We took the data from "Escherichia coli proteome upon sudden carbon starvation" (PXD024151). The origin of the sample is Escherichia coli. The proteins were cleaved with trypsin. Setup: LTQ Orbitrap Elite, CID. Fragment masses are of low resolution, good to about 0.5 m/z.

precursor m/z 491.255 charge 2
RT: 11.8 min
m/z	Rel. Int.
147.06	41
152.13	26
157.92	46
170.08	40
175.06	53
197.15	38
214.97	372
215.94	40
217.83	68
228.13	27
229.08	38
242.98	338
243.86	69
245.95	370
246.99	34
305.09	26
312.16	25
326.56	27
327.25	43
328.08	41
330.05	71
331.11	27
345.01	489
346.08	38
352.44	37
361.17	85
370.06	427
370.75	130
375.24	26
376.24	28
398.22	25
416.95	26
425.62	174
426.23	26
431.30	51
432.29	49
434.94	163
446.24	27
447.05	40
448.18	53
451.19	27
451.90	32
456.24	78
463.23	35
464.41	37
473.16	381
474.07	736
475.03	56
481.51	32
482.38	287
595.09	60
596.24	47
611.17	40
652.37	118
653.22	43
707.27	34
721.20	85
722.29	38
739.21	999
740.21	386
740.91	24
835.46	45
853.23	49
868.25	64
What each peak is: 147.06 = y1+; 214.97 = a2+; 242.98 = b2+; 330.05 = b3+; 361.17 = y6-H2O++; 370.06 = y6++; 425.62 = y7-H2O++; 434.94 = y7++; 482.38 = prec-H2O++; 595.09 = y4+; 652.37 = y5+; 653.22 = y5+ 13C; 721.20 = y6-H2O+; 739.21 = y6+; 740.21 = y6+ 13C; 868.25 = y7+
Candidates, best first: {"LESGYREK": "very high, 99%"}
Monoisotopic mass: 980.4927 Da
Share of listed intensity explained: 50%
Bond coverage: 5 of 7
Order not fixed by the main ion series: Y5-E7